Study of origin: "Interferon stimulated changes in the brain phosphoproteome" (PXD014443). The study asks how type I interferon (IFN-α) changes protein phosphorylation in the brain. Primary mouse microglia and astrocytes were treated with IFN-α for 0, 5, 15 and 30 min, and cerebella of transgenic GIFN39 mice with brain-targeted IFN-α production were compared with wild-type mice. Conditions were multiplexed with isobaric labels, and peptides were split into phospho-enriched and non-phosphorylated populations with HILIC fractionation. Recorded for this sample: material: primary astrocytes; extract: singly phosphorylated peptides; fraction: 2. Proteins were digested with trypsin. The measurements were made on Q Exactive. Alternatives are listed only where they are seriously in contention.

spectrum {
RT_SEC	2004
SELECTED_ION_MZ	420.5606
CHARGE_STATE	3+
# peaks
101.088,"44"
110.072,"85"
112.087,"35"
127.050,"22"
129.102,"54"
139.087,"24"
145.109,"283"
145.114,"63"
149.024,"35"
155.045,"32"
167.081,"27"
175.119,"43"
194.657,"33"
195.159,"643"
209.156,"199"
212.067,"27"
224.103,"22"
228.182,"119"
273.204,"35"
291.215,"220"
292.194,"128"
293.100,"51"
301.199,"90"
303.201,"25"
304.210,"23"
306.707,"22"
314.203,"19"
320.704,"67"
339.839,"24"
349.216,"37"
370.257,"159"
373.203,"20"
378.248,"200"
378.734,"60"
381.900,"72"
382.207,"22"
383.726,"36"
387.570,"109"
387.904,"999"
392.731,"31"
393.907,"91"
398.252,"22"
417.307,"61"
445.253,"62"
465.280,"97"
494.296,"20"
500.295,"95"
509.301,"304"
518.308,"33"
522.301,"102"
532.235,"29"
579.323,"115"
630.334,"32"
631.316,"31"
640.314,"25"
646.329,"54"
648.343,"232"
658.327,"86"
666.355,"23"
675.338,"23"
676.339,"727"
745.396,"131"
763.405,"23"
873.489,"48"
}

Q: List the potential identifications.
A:
1) (itraq4)-K(itraq4)PS(ph)GGSSK(itraq4), firm

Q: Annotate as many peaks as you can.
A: 291.215 (y1); 378.248 (y2); 465.280 (y3); 522.301 (y4); 579.323 (y5); 417.307 (b1); 209.156 (b1^2); 273.204 (y1-18); 648.343 (y6-98); 745.396 (y7-98); 373.203 (y7-98^2); 292.194 (b3-98^2); 320.704 (b4-98^2); 349.216 (b5-98^2); 392.731 (b6-98^2); 387.904 (precursor-98^3); 145.109 (tag ion)

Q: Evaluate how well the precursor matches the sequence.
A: The calculated m/z equals 420.5622; accordingly, the error equals -3.8 ppm.

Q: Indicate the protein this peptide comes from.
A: General transcription factor IIF subunit 1 (Gtf2f1, Q3THK3), residues 375 to 382.

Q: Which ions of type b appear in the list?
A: b1.

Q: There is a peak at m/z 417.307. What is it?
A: m/z 417.307, ion b1, the first residue (K), charge 1+.